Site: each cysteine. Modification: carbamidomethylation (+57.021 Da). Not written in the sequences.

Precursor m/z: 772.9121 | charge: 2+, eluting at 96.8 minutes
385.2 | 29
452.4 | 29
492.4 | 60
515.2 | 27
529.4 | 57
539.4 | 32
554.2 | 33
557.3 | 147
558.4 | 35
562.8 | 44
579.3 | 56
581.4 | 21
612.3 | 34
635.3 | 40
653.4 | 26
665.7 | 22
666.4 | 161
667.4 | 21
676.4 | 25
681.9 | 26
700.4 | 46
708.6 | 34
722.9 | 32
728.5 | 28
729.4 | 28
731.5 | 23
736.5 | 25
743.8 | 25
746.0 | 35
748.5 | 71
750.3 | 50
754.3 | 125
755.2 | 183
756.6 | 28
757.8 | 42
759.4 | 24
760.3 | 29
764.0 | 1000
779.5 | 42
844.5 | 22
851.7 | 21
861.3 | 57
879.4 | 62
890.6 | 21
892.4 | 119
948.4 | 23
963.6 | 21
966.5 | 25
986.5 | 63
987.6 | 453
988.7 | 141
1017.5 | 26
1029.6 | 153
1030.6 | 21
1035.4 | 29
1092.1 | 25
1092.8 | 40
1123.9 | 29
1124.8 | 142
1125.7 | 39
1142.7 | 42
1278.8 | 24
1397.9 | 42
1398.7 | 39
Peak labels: 492.4 [y(4)]; 579.3 [y(5) +S]; 666.4 [y(6) +S]; 779.5 [y(7) +L]; 892.4 [y(8) +L]; 1029.6 [y(9) +H]; 1142.7 [y(10) +L]; 653.4 [b(5)]; 879.4 [b(7) +LL]; 966.5 [b(8) +S]; 1124.8 [y(10)-H2O]; 1397.9 [y(12)-H2O]; 385.2 [b(3)-H2O]; 635.3 [b(5)-H2O]; 948.4 [b(8)-H2O]; 764.0 [p-H2O^2]; 667.4 [y(6) 13C]; 1030.6 [y(9) 13C]
ID: ECLLHLLSSPTFK
Estimated confidence: almost certain
Other contenders: nothing close
PTMs: only the fixed ones | Mass error: +1.8 ppm | Share of listed intensity explained: 46% | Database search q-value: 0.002 | Source protein: Nucleolar pre-ribosomal-associated protein 2 (URB2, P47108) | Position in protein: 663-675 | Taxon: Saccharomyces cerevisiae | Residues the ladder does not order: E1-L3, P10-K13

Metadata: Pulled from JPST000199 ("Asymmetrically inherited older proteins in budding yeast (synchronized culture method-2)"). The sample analysed here came from Saccharomyces cerevisiae. The study seeks yeast proteins whose older copies are preferentially retained by mother cells at division, which may contribute to replicative aging. Virgin G1 cells were grown through one synchronized cycle while newly synthesized proteins were labelled with stable-isotope amino acids; mother and daughter cells were then separated and their proteomes analysed in three datasets, each fractionated. The sample: run type: fraction series; material: daughter cells; time: one synchronized cell cycle from virgin G1 cells; fraction: 15. For digestion, trypsin was used. Spectra from LTQ Orbitrap. The fragment scans are low resolution (about ±0.5 m/z).